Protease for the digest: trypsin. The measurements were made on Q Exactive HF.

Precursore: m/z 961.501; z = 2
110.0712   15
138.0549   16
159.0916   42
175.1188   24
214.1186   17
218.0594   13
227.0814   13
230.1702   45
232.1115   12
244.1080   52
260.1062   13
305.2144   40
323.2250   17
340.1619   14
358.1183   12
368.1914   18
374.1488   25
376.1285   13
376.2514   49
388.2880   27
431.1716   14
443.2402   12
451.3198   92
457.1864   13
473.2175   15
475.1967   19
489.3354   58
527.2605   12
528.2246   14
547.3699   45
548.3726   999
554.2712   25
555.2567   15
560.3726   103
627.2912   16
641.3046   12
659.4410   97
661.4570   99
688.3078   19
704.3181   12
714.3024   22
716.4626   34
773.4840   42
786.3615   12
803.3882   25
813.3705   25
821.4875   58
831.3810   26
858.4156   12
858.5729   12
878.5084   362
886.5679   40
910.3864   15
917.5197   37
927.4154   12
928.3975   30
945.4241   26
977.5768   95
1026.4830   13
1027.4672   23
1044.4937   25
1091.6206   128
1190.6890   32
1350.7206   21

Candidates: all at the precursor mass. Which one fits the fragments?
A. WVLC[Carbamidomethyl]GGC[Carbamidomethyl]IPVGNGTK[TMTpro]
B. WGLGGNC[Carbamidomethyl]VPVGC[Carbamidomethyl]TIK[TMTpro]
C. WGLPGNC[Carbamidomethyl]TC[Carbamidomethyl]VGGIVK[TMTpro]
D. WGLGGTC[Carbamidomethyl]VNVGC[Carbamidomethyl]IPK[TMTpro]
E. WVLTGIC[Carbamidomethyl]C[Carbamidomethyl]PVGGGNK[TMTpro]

D, which is WGLGGTC[Carbamidomethyl]VNVGC[Carbamidomethyl]IPK[TMTpro]. Matched b and y ions stand at 1 for A, 2 for B, 2 for C, 13 for D and 1 for E.

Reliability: 0.99
Assigned peaks: y1 = 451.3198, y2 = 548.3726, y3 = 661.4570, y4 = 821.4875, y5 = 878.5084, y6 = 977.5768, y7 = 1091.6206, y8 = 1190.6890, y9 = 1350.7206, b2 = 244.1080, b8 = 831.3810, b9 = 945.4241, b10 = 1044.4937, b6-H2O = 554.2712, b7-H2O = 714.3024, b8-H2O = 813.3705, b9-H2O = 927.4154, b9-NH3 = 928.3975, b10-H2O = 1026.4830, b10-NH3 = 1027.4672, a8 = 803.3882, internal-VN = 214.1186, internal-GC[Carbamidomethyl] = 218.0594, internal-C[Carbamidomethyl]V-CO = 232.1115, internal-C[Carbamidomethyl]V = 260.1062, internal-C[Carbamidomethyl]VN = 374.1488, internal-GGTC[Carbamidomethyl] = 376.1285, internal-NVGC[Carbamidomethyl] = 431.1716, internal-C[Carbamidomethyl]VNV = 473.2175, internal-TC[Carbamidomethyl]VN = 475.1967, Imm-W = 159.0916, intact tag = 305.2144